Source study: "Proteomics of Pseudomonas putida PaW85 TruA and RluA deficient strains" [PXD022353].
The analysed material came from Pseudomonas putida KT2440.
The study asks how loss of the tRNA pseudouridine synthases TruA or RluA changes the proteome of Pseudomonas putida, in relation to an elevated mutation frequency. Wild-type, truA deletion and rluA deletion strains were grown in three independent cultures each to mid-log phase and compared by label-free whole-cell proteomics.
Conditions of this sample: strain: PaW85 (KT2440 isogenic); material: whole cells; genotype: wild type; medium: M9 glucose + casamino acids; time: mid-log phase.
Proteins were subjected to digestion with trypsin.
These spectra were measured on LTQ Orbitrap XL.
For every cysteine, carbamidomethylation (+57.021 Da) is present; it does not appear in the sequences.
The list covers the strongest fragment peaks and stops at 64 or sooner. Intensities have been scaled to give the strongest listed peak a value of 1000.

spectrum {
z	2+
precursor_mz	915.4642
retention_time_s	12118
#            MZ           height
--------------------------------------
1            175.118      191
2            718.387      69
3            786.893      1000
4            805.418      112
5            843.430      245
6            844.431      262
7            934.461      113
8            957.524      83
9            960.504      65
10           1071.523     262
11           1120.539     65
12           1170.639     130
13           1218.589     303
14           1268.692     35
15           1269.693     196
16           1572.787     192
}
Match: SGIPASVFHEGMSILER
Match confidence: probable
Theoretical neutral mass: 1828.9142 Da | Precursor mass error: -0.2 ppm | Matched intensity: 73% | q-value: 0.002 | Source protein: RNA polymerase-associated protein RapA (rapA, Q88NR0) | Protein positions: 510-526 | Protein's organism: Pseudomonas putida | Stretches of unproven order: S1-G2, P4-V7, G11-E16
Annotated peaks:
  175.118 y1
  805.418 y7
  934.461 y8
  1071.523 y9
  1218.589 y10
  1572.787 y14
  786.893 y14++
  843.430 y15++